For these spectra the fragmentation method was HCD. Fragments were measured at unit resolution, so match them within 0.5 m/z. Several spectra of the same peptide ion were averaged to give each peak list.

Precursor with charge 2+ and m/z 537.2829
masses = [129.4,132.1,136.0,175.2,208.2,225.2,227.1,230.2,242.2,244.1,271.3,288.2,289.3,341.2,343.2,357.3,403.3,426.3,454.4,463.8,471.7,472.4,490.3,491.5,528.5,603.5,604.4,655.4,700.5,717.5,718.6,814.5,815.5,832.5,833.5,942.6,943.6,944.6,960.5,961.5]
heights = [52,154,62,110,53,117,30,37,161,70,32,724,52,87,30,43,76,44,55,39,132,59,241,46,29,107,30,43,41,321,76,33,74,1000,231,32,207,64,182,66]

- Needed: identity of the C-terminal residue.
  Arginine [R].

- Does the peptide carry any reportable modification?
  No.

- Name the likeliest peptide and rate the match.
  IQDNLSDLR [99%]

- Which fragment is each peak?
  832.5 = y7; 288.2 = y2; 717.5 = y6; 490.3 = y4; 833.5 = y7 isotope; 943.6 = y8-NH3; 960.5 = y8; 242.2 = b2; 471.7 = y8-H2O(2+); 225.2 = b2-NH3; 175.2 = y1; 603.5 = y5; 718.6 = y6 isotope; 403.3 = y3; 815.5 = y7-NH3; 961.5 = y8 isotope; 944.6 = y8-NH3 isotope; 454.4 = b4-NH3; 491.5 = y4 isotope; 357.3 = b3; 700.5 = y6-NH3; 814.5 = y7-H2O; 942.6 = y8-H2O; 271.3 = y2-NH3; 604.4 = y5 isotope; 528.5 = precursor-H2O(2+)

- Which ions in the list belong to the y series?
  y1, y2, y3, y4, y5, y6, y7 and y8.